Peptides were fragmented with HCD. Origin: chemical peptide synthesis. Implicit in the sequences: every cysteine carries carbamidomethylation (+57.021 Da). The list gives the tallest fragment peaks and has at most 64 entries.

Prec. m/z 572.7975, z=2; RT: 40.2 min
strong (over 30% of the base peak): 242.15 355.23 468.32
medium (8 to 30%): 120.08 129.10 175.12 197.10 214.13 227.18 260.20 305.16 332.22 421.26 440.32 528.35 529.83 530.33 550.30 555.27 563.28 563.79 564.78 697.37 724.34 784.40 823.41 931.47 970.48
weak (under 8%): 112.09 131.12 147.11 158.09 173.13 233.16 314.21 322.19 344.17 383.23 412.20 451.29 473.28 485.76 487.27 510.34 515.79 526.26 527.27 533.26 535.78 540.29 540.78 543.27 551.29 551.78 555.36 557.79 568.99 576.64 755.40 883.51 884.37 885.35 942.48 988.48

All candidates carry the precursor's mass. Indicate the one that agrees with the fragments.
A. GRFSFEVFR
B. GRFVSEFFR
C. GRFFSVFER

Option: A; peptide: GRFSFEVFR.

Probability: 0.99
Interpreted peaks: y1 (175.12); y7 (931.47); b7 (823.41); prec-H2O(2+) (563.79); b6 (724.34); b8 (970.48); y3 (421.26); b2-NH3 (197.10); y2-NH3 (305.16); y6 (784.40); y4 (550.30); y5 (697.37); b2 (214.13); imm F (120.08); a8 (942.48); y8-NH3(2+) (535.78); y1-NH3 (158.09); y2 (322.19); b3-NH3 (344.17); b7(2+) (412.20); imm R-NH3 (112.09)